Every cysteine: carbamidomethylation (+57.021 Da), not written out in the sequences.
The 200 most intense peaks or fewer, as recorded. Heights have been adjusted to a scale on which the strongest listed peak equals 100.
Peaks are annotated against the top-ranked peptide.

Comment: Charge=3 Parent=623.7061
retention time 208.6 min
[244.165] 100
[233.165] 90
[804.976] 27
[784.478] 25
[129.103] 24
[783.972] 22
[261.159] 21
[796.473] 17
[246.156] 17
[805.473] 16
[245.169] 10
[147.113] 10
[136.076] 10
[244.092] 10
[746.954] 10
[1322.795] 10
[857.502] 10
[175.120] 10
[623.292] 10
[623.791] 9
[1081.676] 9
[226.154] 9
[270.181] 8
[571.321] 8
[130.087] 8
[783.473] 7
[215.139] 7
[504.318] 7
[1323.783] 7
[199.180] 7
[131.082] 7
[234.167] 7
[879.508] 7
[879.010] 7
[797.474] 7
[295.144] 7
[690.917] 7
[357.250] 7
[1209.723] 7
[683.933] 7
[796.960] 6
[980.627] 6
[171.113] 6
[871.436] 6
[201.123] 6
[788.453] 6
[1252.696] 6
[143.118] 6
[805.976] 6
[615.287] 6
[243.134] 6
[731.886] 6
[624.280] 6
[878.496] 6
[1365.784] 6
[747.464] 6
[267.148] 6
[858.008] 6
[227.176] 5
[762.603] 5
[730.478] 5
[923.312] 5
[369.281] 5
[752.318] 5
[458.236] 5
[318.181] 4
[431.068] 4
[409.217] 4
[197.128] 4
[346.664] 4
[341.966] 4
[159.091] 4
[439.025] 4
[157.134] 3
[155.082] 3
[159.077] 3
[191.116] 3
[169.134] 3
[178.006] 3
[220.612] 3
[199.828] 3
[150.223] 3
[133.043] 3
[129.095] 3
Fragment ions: 129.103 [a1], 130.087 [y1-NH3], 147.113 [y1], 226.154 [y2-H2O], 244.092 [int. GGE], 244.165 [y2], 245.169 [y2 isotope], 357.250 [y3], 504.318 [y4], 730.478 [y6], 783.473 [y14^2+], 980.627 [y8], 1081.676 [y9], 1252.696 [b11], 1365.784 [b12]
Peptide: [Carbamyl]-IFGGEIKTHILLFLPK
Est. probability: 85%
Other possibilities: IFGGEIK[Carbamyl]THILLFLPK, probability 10%
Molecular formula: C91H145N21O21
Calculated monoisotopic mass: 1868.0924 Da
Intensity explained: 28%
Cleavages seen: 9 of 15
Taxon: Homo sapiens
Observed mass: 1868.096 Da
Order not shown by the fragments: I1-F2, G3-K7, H9-I10

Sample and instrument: Sample from Homo sapiens. Conditions of this sample: strain: LoVo. Peptides were generated by digestion with trypsin. The method of fragmentation was HCD.